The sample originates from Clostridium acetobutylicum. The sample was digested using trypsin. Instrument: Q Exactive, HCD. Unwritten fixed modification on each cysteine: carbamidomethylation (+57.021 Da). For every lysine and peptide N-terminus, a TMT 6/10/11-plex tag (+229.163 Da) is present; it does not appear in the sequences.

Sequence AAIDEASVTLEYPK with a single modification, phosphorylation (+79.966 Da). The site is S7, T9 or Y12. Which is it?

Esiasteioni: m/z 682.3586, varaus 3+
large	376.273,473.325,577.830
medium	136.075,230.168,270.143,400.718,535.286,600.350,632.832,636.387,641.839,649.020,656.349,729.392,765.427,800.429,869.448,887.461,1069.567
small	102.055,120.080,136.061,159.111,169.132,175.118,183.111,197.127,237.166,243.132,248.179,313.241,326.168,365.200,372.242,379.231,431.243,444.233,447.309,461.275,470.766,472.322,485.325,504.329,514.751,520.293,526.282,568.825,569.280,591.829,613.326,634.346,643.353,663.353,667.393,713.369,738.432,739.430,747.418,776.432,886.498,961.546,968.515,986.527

T9 is the modified position, so the peptide reads AAIDEASVT(ph)LEYPK. What is seen for b7 at 887.461 and b8 at 986.527 fits T9 and does not fit S7. A fit to y3 at 636.387 and y4 at 765.427 is obtained with T9 and not with Y12.

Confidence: almost certain, 99%
Fragment ions:
- E immonium, 102.055
- Y immonium, 136.075
- cleaved tag, 230.168
- y2^2, 237.166
- int. LE, 243.132
- b2, 372.242
- y1, 376.273
- y5-NH3^2, 431.243
- y2, 473.325
- b3, 485.325
- b4, 600.350
- y3, 636.387
- b5, 729.392
- y4-H2O, 747.418
- y4, 765.427
- b6, 800.429
- b7-H2O, 869.448
- b7, 887.461
- y6-H3PO4, 961.546
- b8-H2O, 968.515
- b8, 986.527
- b9-H3PO4, 1069.567